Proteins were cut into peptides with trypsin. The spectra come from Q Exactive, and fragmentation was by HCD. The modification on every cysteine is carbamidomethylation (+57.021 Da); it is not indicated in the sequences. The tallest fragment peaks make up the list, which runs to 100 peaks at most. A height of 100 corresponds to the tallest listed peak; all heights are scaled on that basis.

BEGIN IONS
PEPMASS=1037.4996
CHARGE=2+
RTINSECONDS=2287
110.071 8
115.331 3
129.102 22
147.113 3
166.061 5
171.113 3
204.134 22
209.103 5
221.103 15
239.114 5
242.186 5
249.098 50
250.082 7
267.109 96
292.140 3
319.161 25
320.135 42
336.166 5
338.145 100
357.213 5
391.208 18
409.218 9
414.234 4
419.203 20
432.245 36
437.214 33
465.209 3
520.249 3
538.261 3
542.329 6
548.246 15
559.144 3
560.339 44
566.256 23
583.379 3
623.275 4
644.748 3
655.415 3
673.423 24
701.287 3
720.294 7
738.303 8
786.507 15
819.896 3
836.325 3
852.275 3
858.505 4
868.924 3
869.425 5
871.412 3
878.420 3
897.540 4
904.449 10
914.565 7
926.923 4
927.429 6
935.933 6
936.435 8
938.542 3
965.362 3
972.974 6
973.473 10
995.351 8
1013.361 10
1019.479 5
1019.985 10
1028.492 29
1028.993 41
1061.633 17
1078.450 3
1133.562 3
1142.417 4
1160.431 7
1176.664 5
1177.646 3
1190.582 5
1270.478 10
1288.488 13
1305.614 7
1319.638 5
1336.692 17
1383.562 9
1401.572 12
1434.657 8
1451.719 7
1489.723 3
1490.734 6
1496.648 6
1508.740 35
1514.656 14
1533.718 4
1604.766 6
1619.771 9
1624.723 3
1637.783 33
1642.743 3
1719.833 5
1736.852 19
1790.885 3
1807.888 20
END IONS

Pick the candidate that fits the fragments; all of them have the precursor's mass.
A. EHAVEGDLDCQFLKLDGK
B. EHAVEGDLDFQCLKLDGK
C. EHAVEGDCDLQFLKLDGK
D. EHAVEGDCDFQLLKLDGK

D, that is, EHAVEGDCDFQLLKLDGK. Matching the b and y ions to the spectrum gives 27 for A, 27 for B, 30 for C and 35 for D.

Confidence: 0.99
Fragment ions: 110.071 = immonium H | 129.102 = y1-H2O | 147.113 = y1 | 171.113 = int AV | 204.134 = y2 | 209.103 = int HA | 239.114 = a2 | 242.186 = int LK | 249.098 = b2-H2O | 267.109 = b2 | 319.161 = y3 | 320.135 = b3-H2O | 338.145 = b3 | 357.213 = int KLD | 409.218 = a4 | 414.234 = y4-H2O | 419.203 = b4-H2O | 432.245 = y4 | 437.214 = b4 | 538.261 = a5 | 542.329 = y5-H2O | 548.246 = b5-H2O | 560.339 = y5 | 566.256 = b5 | 623.275 = b6 | 644.748 = b11++ | 655.415 = y6-H2O | 673.423 = y6 | 701.287 = b12++ | 720.294 = b7-H2O | 738.303 = b7 | 786.507 = y7 | 868.924 = y15++ | 869.425 = y15++ 13C | 878.420 = b15++ | 897.540 = y8-NH3 | 904.449 = y16++ | 914.565 = y8 | 926.923 = b16-H2O++ | 927.429 = b16-NH3++ | 935.933 = b16++ | 936.435 = b16++ 13C | 972.974 = y17++ | 973.473 = y17++ 13C | 995.351 = b9-H2O | 1013.361 = b9 | 1028.492 = precursor-H2O++ | 1028.993 = precursor-NH3++ | 1061.633 = y9 | 1142.417 = b10-H2O | 1160.431 = b10 | 1176.664 = y10 | 1270.478 = b11-H2O | 1288.488 = b11 | 1336.692 = y11 | 1383.562 = b12-H2O | 1401.572 = b12 | 1451.719 = y12 | 1490.734 = y13-H2O | 1496.648 = b13-H2O | 1508.740 = y13 | 1514.656 = b13 | 1619.771 = y14-H2O | 1637.783 = y14 | 1642.743 = b14 | 1719.833 = y15-NH3 | 1736.852 = y15 | 1807.888 = y16